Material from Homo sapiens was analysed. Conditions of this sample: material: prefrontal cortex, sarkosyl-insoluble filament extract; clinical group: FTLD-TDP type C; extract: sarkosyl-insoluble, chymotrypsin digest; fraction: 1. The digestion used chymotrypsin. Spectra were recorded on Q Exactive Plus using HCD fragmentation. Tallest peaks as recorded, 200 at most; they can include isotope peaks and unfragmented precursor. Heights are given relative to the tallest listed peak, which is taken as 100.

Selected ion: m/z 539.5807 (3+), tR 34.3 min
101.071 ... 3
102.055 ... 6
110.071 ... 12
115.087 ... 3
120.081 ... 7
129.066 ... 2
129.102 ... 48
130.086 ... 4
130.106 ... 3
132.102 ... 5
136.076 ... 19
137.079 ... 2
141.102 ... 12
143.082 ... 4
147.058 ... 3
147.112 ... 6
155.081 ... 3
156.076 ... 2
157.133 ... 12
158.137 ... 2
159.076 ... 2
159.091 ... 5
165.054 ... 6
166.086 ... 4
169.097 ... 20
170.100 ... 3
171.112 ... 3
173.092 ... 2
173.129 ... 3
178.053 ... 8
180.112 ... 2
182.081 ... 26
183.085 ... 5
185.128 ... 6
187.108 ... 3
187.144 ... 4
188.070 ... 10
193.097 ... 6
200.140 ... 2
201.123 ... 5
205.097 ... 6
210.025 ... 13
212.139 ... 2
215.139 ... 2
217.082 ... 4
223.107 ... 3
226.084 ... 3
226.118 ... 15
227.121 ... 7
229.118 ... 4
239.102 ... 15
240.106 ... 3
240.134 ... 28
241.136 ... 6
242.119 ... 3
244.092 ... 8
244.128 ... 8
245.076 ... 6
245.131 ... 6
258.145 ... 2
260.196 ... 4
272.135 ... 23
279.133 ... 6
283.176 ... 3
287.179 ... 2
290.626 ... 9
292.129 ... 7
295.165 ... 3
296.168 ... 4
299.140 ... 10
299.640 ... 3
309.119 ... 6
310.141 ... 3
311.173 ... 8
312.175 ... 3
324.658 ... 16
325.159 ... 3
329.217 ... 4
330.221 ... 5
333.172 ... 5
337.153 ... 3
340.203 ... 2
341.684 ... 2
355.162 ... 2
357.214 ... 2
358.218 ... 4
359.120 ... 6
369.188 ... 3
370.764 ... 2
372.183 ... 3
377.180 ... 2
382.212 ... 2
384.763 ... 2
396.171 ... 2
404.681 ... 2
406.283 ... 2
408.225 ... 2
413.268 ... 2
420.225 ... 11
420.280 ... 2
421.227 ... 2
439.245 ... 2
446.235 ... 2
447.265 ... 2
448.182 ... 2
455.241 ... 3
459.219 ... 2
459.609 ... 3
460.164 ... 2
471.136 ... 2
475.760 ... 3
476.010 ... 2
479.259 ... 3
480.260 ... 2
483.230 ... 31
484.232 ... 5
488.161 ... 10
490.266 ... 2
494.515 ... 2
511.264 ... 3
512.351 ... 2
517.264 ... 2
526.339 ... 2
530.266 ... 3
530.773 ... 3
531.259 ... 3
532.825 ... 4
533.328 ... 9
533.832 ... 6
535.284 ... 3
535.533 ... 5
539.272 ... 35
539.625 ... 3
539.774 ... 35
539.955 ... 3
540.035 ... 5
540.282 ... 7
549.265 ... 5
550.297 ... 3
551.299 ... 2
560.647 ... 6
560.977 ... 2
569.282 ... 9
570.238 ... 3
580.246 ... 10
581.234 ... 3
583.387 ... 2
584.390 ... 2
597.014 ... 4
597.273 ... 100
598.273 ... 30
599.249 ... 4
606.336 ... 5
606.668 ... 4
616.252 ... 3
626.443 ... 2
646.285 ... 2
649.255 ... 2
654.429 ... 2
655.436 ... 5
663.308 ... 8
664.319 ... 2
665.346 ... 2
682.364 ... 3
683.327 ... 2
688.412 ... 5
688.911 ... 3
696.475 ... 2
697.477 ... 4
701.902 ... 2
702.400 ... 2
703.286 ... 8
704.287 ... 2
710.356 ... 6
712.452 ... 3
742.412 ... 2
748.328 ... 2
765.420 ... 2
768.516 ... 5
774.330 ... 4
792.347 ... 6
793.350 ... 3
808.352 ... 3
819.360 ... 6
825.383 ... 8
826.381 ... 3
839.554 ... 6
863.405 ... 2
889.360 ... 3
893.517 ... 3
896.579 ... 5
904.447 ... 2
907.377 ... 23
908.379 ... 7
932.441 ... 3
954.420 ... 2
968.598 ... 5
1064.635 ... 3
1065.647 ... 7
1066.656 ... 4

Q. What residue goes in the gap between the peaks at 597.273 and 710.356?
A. A difference of 113.083 is observed; it matches leucine or isoleucine (L/I), residue mass 113.084.

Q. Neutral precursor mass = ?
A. M = (m/z − 1.00728) × 3 = 1615.720 Da.

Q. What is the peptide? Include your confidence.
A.
#1 RDPNNIDENEKSW | 99%

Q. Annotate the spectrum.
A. 205.097: y1+ | 292.129: y2+ | 420.225: y3+ | 549.265: y4+ | 663.308: y5+ | 792.347: y6+ | 907.377: y7+ | 272.135: b2+ | 369.188: b3+ | 483.230: b4+ | 242.119: b4++ | 597.273: b5+ | 299.140: b5++ | 710.356: b6+ | 825.383: b7+ | 954.420: b8+ | 531.259: y4-H2O+ | 646.285: y5-NH3+ | 889.360: y7-H2O+ | 580.246: b5-NH3+ | 290.626: b5-NH3++ | 808.352: b7-NH3+ | 404.681: b7-NH3++ | 569.282: a5+ | 682.364: a6+ | 359.120: DEN internal | 459.219: NEKS internal | 488.161: DENE internal | 102.055: Imm-E | 159.091: Imm-W | 299.640: b5++ isotope | 421.227: y3+ isotope | 484.232: b4+ isotope | 598.273: b5+ isotope | 793.350: y6+ isotope | 826.381: b7+ isotope | 908.379: y7+ isotope

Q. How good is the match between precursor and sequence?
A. The expected m/z is 539.5815, making the error -1.5 ppm.